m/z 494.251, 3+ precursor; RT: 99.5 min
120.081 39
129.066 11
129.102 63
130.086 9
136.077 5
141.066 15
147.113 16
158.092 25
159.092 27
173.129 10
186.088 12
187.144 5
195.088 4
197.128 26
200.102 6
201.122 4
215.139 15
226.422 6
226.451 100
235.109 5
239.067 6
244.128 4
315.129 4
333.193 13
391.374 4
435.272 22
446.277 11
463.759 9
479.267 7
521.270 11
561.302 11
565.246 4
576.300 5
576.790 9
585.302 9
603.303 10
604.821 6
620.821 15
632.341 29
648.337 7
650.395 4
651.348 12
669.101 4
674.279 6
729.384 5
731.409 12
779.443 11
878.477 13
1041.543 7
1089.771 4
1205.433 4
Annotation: 147.11: y1 +K, 333.19: y2 +W, 446.28: y3 +L, 561.30: y4 +D, 632.34: y5 +A, 731.41: y6 +V, 878.48: y7 +F, 604.82: y10 2+ +SDK, 648.34: y11 2+ +S, 186.09: b2 +NA, 129.10: y1-H2O, 130.09: y1-NH3, 158.09: a2, 120.08: imm(F), 159.09: imm(W)
Plausible peptides:
1. NASSDKFVADLWK (confidence 99%)
Mods: none
Molecular formula: C67H101N17O21
Monoisotopic mass: 1479.7358 Da
Bond coverage: 9 of 12

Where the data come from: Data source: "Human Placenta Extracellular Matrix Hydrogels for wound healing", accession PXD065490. Sample species: Homo sapiens. The sample: material: decellularized placental extracellular matrix. The digesting enzyme was trypsin. Spectra were acquired on Orbitrap Exploris 480.